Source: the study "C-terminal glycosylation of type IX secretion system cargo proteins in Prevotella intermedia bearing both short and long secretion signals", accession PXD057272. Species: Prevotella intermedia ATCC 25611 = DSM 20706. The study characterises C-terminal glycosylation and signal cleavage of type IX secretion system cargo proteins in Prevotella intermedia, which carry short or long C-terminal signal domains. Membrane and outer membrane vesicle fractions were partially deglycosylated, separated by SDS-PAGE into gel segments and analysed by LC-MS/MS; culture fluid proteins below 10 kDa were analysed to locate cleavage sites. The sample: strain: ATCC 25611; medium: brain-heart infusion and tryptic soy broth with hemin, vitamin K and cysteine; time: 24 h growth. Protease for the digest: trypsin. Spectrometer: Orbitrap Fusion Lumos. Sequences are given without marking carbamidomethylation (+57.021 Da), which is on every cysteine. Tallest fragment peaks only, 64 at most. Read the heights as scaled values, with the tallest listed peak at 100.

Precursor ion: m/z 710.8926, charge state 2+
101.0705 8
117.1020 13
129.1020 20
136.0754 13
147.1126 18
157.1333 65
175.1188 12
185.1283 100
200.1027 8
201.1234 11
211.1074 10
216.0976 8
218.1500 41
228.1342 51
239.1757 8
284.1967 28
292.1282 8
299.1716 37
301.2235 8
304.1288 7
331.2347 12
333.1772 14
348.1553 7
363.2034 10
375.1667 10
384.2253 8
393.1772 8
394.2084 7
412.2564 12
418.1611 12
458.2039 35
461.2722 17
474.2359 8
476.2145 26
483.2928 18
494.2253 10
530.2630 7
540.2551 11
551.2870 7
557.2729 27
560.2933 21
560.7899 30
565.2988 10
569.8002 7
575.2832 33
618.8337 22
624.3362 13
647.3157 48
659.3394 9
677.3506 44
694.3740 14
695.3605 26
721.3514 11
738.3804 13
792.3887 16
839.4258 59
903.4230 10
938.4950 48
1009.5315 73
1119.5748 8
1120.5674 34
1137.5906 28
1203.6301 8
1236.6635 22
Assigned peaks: immonium Q = 101.07 | y1-18 = 129.10 | immonium Y = 136.08 | y1 = 147.11 | a2 = 157.13 | b2 = 185.13 | int QA = 200.10 | y2-17 = 201.12 | int TN = 216.10 | y2 = 218.15 | int VQ = 228.13 | b3 = 284.20 | int VQA = 299.17 | y3 = 333.18 | b4 = 412.26 | y4 = 461.27 | b5 = 483.29 | y10-18(2+) = 560.29 | y10-17(2+) = 560.79 | y11(2+) = 618.83 | y5 = 624.34 | y6-17 = 721.35 | y6 = 738.38 | y7 = 839.43 | y8 = 938.50 | y9 = 1009.53 | y10-18 = 1119.57 | y10-17 = 1120.57 | y10 = 1137.59 | b11 = 1203.63 | y11 = 1236.66
Peptide: AIVQAVTNYKDAK
Match confidence: almost certain
Chemical formula: C63H105N17O20 | Theoretical neutral mass: 1419.7722 Da | Precursor mass error: -1.1 ppm | Bonds covered: 11 of 12 | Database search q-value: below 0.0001 | Species: Prevotella intermedia | Stretches of unproven order: A1-I2